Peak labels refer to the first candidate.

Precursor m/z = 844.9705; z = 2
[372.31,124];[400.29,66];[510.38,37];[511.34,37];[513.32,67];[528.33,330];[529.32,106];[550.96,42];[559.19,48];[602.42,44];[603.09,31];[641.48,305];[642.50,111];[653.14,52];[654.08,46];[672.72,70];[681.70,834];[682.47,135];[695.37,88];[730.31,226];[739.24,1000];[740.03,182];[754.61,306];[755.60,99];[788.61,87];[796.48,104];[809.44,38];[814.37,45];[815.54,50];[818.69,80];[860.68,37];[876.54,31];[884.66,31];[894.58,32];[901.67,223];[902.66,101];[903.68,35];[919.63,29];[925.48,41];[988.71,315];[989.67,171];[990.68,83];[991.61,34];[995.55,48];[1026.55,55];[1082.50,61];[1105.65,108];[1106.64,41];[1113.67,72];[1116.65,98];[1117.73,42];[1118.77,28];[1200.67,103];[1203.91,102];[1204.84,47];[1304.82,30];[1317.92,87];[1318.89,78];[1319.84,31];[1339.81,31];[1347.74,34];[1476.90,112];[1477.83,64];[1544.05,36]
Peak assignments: 372.31 y3; 510.38 y4-H2O; 511.34 y4-NH3; 528.33 y4; 529.32 y4 13C; 602.42 y10++; 641.48 y5; 642.50 y5 13C; 653.14 y11++; 681.70 y12++; 739.24 y13++; 754.61 y6; 755.60 y6 13C; 788.61 y14++ or b8; 884.66 y7-NH3; 901.67 y7; 902.66 y7 13C; 988.71 y8; 989.67 y8 13C; 1116.65 y9; 1117.73 y9 13C; 1203.91 y10; 1204.84 y10 13C; 1304.82 y11; 1317.92 b12; 1318.89 b12 13C; 1476.90 y13; 1477.83 y13 13C
Candidate sequences:
* LVN[+0.9840]GTSQSFIIRPQK, high
Elemental formula: C75H125N21O23; Calculated mass: 1687.9257 Da; Error: +0.4 ppm; Intensity explained: 68%; Measured neutral mass: 1687.926 Da

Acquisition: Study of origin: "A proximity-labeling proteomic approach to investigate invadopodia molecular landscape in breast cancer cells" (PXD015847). Sample from Homo sapiens. Sample details: strain: MDA-MB-231; material: cells; extract: avidin pulldown of biotinylated proteins. The peptides result from digestion with trypsin. The instrument was LTQ Orbitrap Velos. Fragments were measured at unit resolution, so match them within 0.5 m/z.